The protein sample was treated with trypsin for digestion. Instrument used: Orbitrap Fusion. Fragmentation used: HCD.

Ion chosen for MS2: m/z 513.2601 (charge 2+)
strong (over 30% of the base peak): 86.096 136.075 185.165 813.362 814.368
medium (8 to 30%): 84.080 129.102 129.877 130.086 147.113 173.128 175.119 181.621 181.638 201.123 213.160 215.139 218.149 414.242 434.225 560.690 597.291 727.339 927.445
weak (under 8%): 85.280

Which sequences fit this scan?
VLSEYSEAK
Confidence in the match: firm, 99%

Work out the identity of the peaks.
immonium L/I	86.096
a2	185.165
immonium Y	136.075
y7	813.362
y2	218.149
y4	434.225
y1	147.113
y5	597.291
b2	213.160
immonium K-NH3	84.080
y1-H2O	129.102
y1-NH3	130.086
y2-NH3	201.123

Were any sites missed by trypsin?
No missed sites.

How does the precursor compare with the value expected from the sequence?
Using the theoretical m/z of 513.2611, one obtains an error of -2.0 ppm.

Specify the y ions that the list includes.
y1, y2, y4, y5 and y7.

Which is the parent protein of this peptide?
Serine/threonine-protein phosphatase 4 regulatory subunit-like protein (PP4R2L, Q8VY58), residues 93 to 101; it is shared, with other genes numbering 5.